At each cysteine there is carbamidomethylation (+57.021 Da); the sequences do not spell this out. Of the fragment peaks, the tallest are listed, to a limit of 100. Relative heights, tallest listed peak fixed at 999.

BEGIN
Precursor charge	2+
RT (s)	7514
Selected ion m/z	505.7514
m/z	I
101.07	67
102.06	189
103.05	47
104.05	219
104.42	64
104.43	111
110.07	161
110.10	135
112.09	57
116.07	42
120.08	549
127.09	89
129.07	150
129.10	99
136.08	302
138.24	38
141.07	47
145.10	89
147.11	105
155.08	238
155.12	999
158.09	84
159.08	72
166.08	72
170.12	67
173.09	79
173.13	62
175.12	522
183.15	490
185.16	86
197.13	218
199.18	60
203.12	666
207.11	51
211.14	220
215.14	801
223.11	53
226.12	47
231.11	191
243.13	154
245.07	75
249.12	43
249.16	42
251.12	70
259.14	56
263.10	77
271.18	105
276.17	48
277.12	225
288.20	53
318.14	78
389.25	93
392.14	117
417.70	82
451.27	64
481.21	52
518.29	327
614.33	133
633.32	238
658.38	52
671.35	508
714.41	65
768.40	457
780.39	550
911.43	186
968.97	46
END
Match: VMFDEITR, probability 0.99
Formula: C44H71N11O14S
Precursor error: -2.0 ppm
Intensity explained: 35%
From protein: NADH-quinone oxidoreductase subunit D (nuoD, Q7WCU2)
Protein positions: 99-106
Organism: Bordetella bronchiseptica
Observed mass: 1009.488 Da
Marked peaks: 203.12: a2, 780.39: y6, 120.08: imm F, 175.12: y1, 518.29: y4, 633.32: y5, 104.05: imm M, 231.11: b2, 102.06: imm E, 911.43: y7, 392.14: int FDE, 389.25: y3, 158.09: y1-NH3, 112.09: imm R-NH3, 259.14: y2-NH3, 276.17: y2
Likely also present: EIPGYYLR, charge 2, m/z 505.77; its peaks: 243.13: b2, 288.20: y2, 451.27: y3, 614.33: y4, 671.35: y5, 768.40: y6

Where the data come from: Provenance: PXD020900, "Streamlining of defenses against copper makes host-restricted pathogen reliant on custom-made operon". Source organism: Bordetella bronchiseptica. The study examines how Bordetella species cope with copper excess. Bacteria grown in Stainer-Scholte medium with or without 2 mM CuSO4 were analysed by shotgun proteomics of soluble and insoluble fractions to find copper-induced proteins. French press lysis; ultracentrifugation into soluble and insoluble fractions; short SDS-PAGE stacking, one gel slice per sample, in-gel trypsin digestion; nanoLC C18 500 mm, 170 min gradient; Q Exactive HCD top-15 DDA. The sample: material: cells; medium: Stainer-Scholte medium. Enzymatic digestion was performed using trypsin. Instrument: Q Exactive.